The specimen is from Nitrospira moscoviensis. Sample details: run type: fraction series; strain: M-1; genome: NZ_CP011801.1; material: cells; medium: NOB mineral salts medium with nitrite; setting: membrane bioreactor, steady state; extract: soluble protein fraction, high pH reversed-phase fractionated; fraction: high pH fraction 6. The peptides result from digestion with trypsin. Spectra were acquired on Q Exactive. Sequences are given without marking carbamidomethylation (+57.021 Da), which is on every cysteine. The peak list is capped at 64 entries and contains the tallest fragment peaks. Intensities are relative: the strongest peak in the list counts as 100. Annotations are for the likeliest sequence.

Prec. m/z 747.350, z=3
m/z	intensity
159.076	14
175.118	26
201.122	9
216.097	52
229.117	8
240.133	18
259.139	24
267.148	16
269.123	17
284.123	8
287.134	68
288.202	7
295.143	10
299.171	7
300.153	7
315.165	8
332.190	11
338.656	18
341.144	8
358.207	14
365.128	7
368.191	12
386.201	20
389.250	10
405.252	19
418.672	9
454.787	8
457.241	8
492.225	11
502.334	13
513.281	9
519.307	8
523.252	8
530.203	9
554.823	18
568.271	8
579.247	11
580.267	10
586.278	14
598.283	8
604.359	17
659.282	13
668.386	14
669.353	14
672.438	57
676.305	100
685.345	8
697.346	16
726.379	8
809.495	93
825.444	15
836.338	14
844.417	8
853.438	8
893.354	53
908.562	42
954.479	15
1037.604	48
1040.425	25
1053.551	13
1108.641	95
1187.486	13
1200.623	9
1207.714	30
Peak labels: y3 332.190; y4 492.225; y5 579.247; y6 676.305; y6++ 338.656; y7 836.338; y7++ 418.672; y8 893.354; y9 1040.425; y10 1187.486; b2 229.117; b7 697.346; b10 954.479; b11 1053.551; b12 1200.623; y3-NH3 315.165; y6-NH3 659.282; a2 201.122; a7 669.353; int. PGE 284.123; int. PGEG 341.144; int. FGC 365.128; int. PSCNA 530.203
Sequence: VEKPGEGSLGVFFGCPSCNAK
Confidence in the match: 0.99
Chemical formula: C97H150N26O31S2
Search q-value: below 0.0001
Species: Nitrospira moscoviensis
Measured neutral mass: 2239.028 Da